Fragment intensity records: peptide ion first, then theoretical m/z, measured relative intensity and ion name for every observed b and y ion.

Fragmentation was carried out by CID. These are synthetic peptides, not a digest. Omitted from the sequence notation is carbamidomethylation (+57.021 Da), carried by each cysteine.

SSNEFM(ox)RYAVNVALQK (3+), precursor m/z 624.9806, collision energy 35
275.171:5 "y(2)+"
289.114:2 "b(3)+"
336.706:5 "y(6)++"
386.240:15 "y(7)++"
388.255:16 "y(3)+"
418.157:8 "b(4)+"
421.758:1 "y(8)++"
434.685:6 "b(7)++"
459.293:49 "y(4)+"
503.290:18 "y(9)++"
516.216:16 "b(8)++"
551.735:61 "b(9)++"
558.361:29 "y(5)+"
565.225:6 "b(5)+"
581.341:25 "y(10)++"
601.269:89 "b(10)++"
654.858:16 "y(11)++"
658.290:26 "b(11)++"
672.404:100 "y(6)+"
707.825:61 "b(12)++"
712.261:6 "b(6)+"
728.392:68 "y(12)++"
743.343:37 "b(13)++"
771.472:74 "y(7)+"
792.914:33 "y(13)++"
799.885:20 "b(14)++"
842.509:28 "y(8)+"
849.935:78 "y(14)++"
863.914:20 "b(15)++"
868.362:6 "b(7)+"
893.451:7 "y(15)++"
1005.573:6 "y(9)+"
1031.425:3 "b(8)+"
1102.462:18 "b(9)+"
1201.531:3 "b(10)+"

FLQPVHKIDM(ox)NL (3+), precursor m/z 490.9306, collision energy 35
261.160:40 "b(2)+"
361.703:2 "b(6)++"
389.218:10 "b(3)+"
393.180:5 "y(3)+"
425.750:3 "b(7)++"
443.726:5 "y(7)++"
482.292:16 "b(8)++"
508.207:2 "y(4)+"
539.806:7 "b(9)++"
541.787:40 "y(9)++"
605.816:100 "y(10)++"
613.324:7 "b(10)++"
662.358:33 "y(11)++"
670.345:50 "b(11)++"

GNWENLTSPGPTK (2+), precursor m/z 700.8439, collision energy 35
345.213:5 "y(3)+"
358.151:6 "b(3)+"
402.235:4 "y(4)+"
487.194:8 "b(4)+"
499.287:100 "y(5)+"
522.272:1 "y(10)++"
586.320:81 "y(6)+"
601.237:6 "b(5)+"
615.312:53 "y(11)++"
672.333:4 "y(12)++"
687.367:73 "y(7)+"
714.321:16 "b(6)+"
800.451:21 "y(8)+"
815.368:20 "b(7)+"
902.400:28 "b(8)+"
914.494:43 "y(9)+"
999.453:2 "b(9)+"
1043.537:26 "y(10)+"
1056.474:4 "b(10)+"
1229.616:3 "y(11)+"
1254.575:7 "b(12)+"

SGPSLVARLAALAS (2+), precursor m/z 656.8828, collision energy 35
290.171:2 "y(3)+"
361.208:7 "y(4)+"
432.245:1 "y(5)+"
442.230:2 "b(5)+"
476.782:4 "b(10)++"
512.301:37 "b(11)++"
541.298:2 "b(6)+"
545.329:2 "y(6)+"
568.843:82 "b(12)++"
584.856:2 "y(12)++"
604.362:100 "b(13)++"
612.335:2 "b(7)+"
701.430:2 "y(7)+"
768.436:3 "b(8)+"
772.468:4 "y(8)+"
871.536:5 "y(9)+"
881.520:5 "b(9)+"
952.557:33 "b(10)+"
1023.595:19 "b(11)+"
1136.679:5 "b(12)+"